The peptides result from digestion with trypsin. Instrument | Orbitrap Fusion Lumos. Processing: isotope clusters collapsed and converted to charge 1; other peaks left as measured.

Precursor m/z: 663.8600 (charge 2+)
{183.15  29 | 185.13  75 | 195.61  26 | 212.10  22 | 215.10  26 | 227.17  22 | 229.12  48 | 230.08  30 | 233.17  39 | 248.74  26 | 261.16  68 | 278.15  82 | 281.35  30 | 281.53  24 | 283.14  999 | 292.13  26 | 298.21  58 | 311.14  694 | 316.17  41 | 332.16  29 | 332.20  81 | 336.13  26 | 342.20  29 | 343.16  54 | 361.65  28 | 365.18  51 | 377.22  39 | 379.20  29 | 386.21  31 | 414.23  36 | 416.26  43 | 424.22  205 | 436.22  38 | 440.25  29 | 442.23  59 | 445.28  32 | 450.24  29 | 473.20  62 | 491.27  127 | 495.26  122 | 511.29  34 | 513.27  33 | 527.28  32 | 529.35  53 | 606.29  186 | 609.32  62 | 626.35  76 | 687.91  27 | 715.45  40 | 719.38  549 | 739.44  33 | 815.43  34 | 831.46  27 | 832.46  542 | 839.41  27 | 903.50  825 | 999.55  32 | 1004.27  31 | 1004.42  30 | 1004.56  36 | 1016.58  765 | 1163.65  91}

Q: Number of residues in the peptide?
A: Residue count: 11.

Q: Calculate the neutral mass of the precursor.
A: Neutral mass = 2 × (m/z − 1.00728) = 1325.705 Da.

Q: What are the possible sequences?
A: YFLAILDNVMK
Chance of being right: 99%
Next best: none found

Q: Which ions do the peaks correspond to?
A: 278.15 y2+ +MK, 377.22 y3+ +V, 491.27 y4+ +N, 606.29 y5+ +D, 719.38 y6+ +L, 832.46 y7+ +I, 903.50 y8+ +A, 1016.58 y9+ +L, 1163.65 y10+ +F, 311.14 b2+ +YF, 424.22 b3+ +L, 495.26 b4+ +A, 815.43 y7-NH3+, 999.55 y9-NH3+, 283.14 a2+, 185.13 internal LA, 227.17 internal IL, 229.12 internal LD, 230.08 internal DN, 233.17 internal FL-CO, 261.16 internal FL, 298.21 internal LAI, 332.20 internal FLA, 342.20 internal ILD, 343.16 internal LDN, 442.23 internal LDNV, 445.28 internal FLAI

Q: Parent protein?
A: Eukaryotic translation initiation factor 3 subunit I (TIF34, P40217), residues 107 to 117.

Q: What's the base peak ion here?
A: That's a2+ at m/z 283.14, in other words the first 2 residues (YF), charge 1+, minus CO.